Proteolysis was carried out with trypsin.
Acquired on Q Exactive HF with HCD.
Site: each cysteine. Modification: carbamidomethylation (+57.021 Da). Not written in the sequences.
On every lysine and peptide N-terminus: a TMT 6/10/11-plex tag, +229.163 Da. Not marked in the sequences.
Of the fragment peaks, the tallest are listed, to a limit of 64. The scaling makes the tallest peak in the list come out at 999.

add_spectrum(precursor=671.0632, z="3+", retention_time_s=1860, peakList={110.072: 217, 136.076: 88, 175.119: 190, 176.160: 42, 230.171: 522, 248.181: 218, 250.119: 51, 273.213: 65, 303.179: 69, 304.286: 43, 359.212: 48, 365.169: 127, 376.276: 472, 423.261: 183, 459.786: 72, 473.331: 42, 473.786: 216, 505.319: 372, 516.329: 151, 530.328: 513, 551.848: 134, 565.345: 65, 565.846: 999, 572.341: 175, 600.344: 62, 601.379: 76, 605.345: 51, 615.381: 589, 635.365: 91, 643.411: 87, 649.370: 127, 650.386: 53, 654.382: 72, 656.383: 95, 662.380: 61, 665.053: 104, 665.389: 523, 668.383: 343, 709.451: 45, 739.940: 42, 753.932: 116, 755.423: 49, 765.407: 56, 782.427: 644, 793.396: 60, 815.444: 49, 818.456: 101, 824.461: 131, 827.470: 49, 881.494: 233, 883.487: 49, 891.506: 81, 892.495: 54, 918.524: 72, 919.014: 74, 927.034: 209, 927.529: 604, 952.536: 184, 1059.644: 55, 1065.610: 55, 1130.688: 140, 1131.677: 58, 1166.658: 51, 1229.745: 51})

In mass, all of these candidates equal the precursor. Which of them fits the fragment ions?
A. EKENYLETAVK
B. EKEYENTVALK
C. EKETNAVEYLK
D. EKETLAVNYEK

EKETLAVNYEK, listed as D.

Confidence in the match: 99%
Identified fragments: {"b6^2": 565.846, "y4": 782.427, "b7^2": 615.381, "p-NH3^3": 665.389, "cleaved tag": 230.171, "b5^2": 530.328, "y1": 376.276, "y2": 505.319, "y3": 668.383, "y5": 881.494, "b4^2": 473.786, "y6": 952.536, "b3^2": 423.261, "b6": 1130.688, "b9^2": 753.932, "p-H2O^3": 665.053, "b10^2": 818.456, "imm Y": 136.076, "y4-NH3": 765.407, "b5": 1059.644, "y7": 1065.610, "b7": 1229.745, "y8": 1166.658, "b1": 359.212}